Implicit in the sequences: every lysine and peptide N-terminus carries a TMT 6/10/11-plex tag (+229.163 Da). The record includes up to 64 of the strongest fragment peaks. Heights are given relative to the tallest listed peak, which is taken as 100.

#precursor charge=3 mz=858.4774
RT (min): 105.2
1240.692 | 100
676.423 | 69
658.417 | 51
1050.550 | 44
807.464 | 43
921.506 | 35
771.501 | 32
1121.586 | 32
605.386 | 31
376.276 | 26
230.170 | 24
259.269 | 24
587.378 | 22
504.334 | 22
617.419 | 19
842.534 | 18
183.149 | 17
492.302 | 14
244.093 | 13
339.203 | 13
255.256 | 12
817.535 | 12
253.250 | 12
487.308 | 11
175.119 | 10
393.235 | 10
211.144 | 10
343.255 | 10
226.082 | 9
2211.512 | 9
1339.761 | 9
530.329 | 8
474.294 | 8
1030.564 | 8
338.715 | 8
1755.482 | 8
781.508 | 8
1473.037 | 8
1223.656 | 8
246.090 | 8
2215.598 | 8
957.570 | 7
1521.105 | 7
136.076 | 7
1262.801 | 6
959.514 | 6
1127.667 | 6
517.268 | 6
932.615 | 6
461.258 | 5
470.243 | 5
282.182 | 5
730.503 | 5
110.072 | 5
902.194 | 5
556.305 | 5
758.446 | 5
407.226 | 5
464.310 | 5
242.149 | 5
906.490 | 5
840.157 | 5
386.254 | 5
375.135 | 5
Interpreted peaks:
y1 +R	175.119
y4 +ELL	530.329
y6 +VE	758.446
y8 +NS	959.514
y11 +PLA	1240.692
y12 +V	1339.761
b1 +Y	393.235
b2 +V	492.302
b3 +L	605.386
b4 +A	676.423
b5 +M	807.464
b6 +N	921.506
b7 +E	1050.550
b8 +A	1121.586
y11-NH3	1223.656
b2-H2O	474.294
b3-H2O	587.378
b4-H2O	658.417
a2	464.310
internal-PL-CO	183.149
internal-PL	211.144
internal-NE-H2O	226.082
internal-NE	244.093
internal-MN	246.090
internal-PLA	282.182
internal-MNE	375.135
imm(Y)	136.076
tag ion	230.170
Leading candidate: YVLAMNEAIVPLANSVEELLR
Confidence: confident, 99%
PTMs: only the fixed ones | Theoretical neutral mass: 2572.4138 Da | Backbone bonds with an ion: 14 of 20 | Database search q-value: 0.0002 | Protein match: HECT-type E3 ubiquitin transferase (KIW84_051633, A0A9D4WKI4) | Residues: 670-690 | Measured neutral mass: 2572.410 Da

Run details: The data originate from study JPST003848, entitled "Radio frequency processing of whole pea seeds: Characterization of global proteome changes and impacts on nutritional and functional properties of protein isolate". Material from Lathyrus oleraceus subsp. oleraceus was analysed. The sample: material: seed protein isolate. Digestion: trypsin. The spectra were recorded on Q Exactive.